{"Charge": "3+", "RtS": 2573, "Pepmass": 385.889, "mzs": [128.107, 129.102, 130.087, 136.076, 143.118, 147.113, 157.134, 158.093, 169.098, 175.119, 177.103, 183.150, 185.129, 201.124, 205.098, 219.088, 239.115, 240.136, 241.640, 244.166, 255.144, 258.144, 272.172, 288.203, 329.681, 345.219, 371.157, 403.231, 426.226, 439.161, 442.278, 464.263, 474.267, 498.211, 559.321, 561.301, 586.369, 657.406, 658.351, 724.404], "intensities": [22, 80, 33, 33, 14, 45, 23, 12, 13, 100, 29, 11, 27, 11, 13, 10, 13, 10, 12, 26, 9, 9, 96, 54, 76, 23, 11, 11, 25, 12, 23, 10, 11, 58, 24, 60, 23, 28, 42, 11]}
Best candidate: KGFVEIHTPK
How sure: 99%
Monoisotopic mass: 1154.6448 Da | Explained intensity: 29% | Backbone bonds with an ion: 6 of 9 | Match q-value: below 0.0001 | Species: Bombyx mori | Stretches of unproven order: K1-V4
Peak identities: 129.102 = y1-H2O, 130.087 = y1-NH3, 147.113 = y1, 158.093 = b3-H2O++, 169.098 = b2-NH3, 241.640 = y4++, 244.166 = y2, 345.219 = y3, 403.231 = y7-H2O++, 464.263 = y4-H2O, 561.301 = b5, 724.404 = y6

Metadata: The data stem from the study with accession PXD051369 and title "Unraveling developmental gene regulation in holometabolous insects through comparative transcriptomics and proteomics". Species of origin: Bombyx mori. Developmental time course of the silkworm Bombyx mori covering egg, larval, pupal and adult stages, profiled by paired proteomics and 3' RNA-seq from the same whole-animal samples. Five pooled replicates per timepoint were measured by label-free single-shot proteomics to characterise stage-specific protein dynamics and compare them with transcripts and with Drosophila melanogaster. Cryo-milled whole animals lysed in LDS/DTT, short NuPAGE gel run, in-gel trypsin digestion, C18 StageTips; 50 cm C18 nanoLC, Orbitrap Exploris 480, positive mode, top-20 DDA; MaxQuant LFQ. Sample conditions: material: whole animal; time: pupa, day 3 post-pupation; stage: pupa. The peptides result from digestion with trypsin. The instrument in this experiment was Orbitrap Exploris 480; ions were fragmented by HCD.